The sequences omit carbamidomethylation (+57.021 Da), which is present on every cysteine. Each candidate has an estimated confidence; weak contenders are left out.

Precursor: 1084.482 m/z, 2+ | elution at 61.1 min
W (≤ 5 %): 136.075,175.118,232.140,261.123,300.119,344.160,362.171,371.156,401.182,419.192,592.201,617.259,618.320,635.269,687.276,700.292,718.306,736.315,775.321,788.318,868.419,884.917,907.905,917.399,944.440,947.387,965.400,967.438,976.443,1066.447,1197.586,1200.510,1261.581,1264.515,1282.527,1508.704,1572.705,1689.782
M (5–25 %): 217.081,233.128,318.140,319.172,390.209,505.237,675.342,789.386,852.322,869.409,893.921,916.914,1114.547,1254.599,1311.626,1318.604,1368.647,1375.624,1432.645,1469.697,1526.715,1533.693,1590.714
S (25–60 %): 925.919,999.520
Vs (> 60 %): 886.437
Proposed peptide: TDTPYGTGGGM[Oxidation]DLPNGLDASGR
P(correct): 0.99
Modifications: oxidation on M11
Explained intensity: 90%
Organism: Pisum sativum
Interpreted peaks: y9 (886.437); y19^2 (925.919); y10 (999.520); y4 (390.209); y15 (1432.645); y15-64 (1368.647); y19-64^2 (893.921); y5 (505.237); y17 (1590.714); y17-64 (1526.715); y11 (1114.547); int. PY-28 (233.128); y7 (675.342); y19-18^2 (916.914); y14 (1375.624); y14-64 (1311.626); y3 (319.172); y16-64 (1469.697); y13-64 (1254.599); y9-17 (869.409); y16 (1533.693); b2 (217.081); y8 (789.386); y13 (1318.604); b7-18 (718.306); y20^2 (976.443); y2 (232.140); int. PY (261.123); int. TPYG (419.192); y9-18 (868.419); y20-18^2 (967.438); b6-18 (617.259); b13-18 (1264.515); int. TPY-18 (344.160); y12-64 (1197.586); y6 (618.320); b13 (1282.527); b7 (736.315); y1 (175.118); y18-64 (1689.782); y19-17^2 (917.399); y12 (1261.581); immonium Y (136.075); b3-18 (300.119); y20-64^2 (944.440); y17-18 (1572.705); b8-18 (775.321); int. TPY (362.171); b6 (635.269)

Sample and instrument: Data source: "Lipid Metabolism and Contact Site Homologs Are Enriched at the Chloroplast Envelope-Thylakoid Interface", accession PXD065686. Origin (species): Lathyrus oleraceus. The sample: material: chloroplast membrane fraction; extract: sucrose gradient membrane fraction, in-gel tryptic digest. Cleaved with trypsin. Spectra were acquired on Orbitrap Eclipse.